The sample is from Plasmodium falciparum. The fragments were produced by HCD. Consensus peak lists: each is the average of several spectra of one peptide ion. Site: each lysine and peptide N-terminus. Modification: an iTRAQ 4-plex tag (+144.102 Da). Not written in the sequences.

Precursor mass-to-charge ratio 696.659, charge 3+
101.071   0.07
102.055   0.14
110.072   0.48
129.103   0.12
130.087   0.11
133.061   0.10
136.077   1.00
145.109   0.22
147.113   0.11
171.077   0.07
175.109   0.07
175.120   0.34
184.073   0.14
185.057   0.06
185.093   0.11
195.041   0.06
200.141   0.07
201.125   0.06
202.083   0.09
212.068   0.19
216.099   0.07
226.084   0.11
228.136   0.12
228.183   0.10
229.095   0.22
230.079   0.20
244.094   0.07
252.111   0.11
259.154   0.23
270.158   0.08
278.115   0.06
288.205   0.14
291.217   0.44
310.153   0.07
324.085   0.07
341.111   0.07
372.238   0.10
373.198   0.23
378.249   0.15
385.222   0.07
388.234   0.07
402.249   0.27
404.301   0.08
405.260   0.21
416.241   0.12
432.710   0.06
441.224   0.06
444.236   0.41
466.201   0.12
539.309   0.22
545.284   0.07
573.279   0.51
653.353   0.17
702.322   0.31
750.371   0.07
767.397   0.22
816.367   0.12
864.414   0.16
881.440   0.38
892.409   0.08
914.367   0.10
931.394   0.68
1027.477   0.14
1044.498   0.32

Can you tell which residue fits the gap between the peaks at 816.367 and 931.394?
Gap 115.027: aspartate (D), residue mass 115.027.

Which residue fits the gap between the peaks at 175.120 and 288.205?
Taking the difference yields 113.085, in agreement with leucine or isoleucine (L/I), residue mass 113.084.

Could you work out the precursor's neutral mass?
2086.955 Da = 3 × (m/z − 1.00728).

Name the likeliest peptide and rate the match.
#1 NNAEENDLYNNNHNLR, probability 0.99

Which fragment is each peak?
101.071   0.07 n/a
102.055   0.14 imm(E)
110.072   0.48 imm(H)
129.103   0.12 n/a
130.087   0.11 n/a
133.061   0.10 n/a
136.077   1.00 imm(Y)
145.109   0.22 cleaved tag
147.113   0.11 n/a
171.077   0.07 n/a
175.109   0.07 n/a
175.120   0.34 y1+
184.073   0.14 n/a
185.057   0.06 n/a
185.093   0.11 n/a
195.041   0.06 n/a
200.141   0.07 int(NL-CO)
201.125   0.06 n/a
202.083   0.09 int(ND-CO)
212.068   0.19 n/a
216.099   0.07 int(EN-CO)
226.084   0.11 int(EN-H2O)
228.136   0.12 int(NL)
228.183   0.10 n/a
229.095   0.22 int(NN)
230.079   0.20 int(ND)
244.094   0.07 int(EN)
252.111   0.11 int(NH)
259.154   0.23 b1+
270.158   0.08 y4++
278.115   0.06 int(YN)
288.205   0.14 y2+
291.217   0.44 n/a
310.153   0.07 n/a
324.085   0.07 n/a
341.111   0.07 n/a
372.238   0.10 n/a
373.198   0.23 b2+
378.249   0.15 n/a
385.222   0.07 y3-NH3+
388.234   0.07 n/a
402.249   0.27 y3+
404.301   0.08 n/a
405.260   0.21 n/a
416.241   0.12 a3+
432.710   0.06 y7-NH3++
441.224   0.06 y7++
444.236   0.41 b3+
466.201   0.12 n/a
539.309   0.22 y4+
545.284   0.07 a4+
573.279   0.51 b4+
653.353   0.17 y5+
702.322   0.31 b5+
750.371   0.07 y6-NH3+
767.397   0.22 y6+
816.367   0.12 b6+
864.414   0.16 y7-NH3+
881.440   0.38 y7+
892.409   0.08 n/a
914.367   0.10 b7-NH3+
931.394   0.68 b7+
1027.477   0.14 n/a
1044.498   0.32 p++

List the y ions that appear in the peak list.
y1, y2, y3, y4, y5, y6 and y7.

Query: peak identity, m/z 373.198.
The m/z 373.198 peak is b2+, meaning the first 2 residues (NN), charge 1+.